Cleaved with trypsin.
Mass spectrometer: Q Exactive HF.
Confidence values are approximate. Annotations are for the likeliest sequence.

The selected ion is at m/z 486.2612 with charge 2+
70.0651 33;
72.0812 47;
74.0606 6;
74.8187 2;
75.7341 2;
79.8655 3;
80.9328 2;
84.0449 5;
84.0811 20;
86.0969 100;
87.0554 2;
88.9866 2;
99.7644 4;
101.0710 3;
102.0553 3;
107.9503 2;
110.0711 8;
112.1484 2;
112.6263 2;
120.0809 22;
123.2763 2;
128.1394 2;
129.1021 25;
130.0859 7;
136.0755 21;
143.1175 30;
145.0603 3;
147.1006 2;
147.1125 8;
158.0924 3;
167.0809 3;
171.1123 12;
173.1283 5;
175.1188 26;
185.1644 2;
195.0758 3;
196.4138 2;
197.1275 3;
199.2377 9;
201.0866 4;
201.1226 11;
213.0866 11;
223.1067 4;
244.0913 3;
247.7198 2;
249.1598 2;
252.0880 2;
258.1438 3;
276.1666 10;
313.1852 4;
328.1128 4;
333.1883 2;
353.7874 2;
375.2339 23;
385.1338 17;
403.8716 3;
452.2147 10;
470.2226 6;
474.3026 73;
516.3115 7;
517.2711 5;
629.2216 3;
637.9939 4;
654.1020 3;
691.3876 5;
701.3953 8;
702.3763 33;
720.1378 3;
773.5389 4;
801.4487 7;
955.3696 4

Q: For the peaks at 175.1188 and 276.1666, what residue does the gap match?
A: The spacing of 101.0478 matches threonine (T), whose residue mass is 101.0477.

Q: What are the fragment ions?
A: 72.08: immonium V; 74.06: immonium T; 84.04: a1+; 86.10: immonium L/I; 101.07: immonium Q; 143.12: internal GI-CO; 158.09: y1-NH3+; 171.11: internal GI; 173.13: internal VT-CO; 175.12: y1+; 195.08: b2-H2O+; 201.12: internal VT; 213.09: b2+; 276.17: y2+; 328.11: b3+; 375.23: y3+; 385.13: b4+; 474.30: y4+

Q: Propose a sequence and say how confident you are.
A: {"(pyro)-QTDGIVVTR": "high"}

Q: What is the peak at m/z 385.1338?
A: m/z: 385.1338 | Ion: b4+ | Description: the first 4 residues (QTDG), charge 1+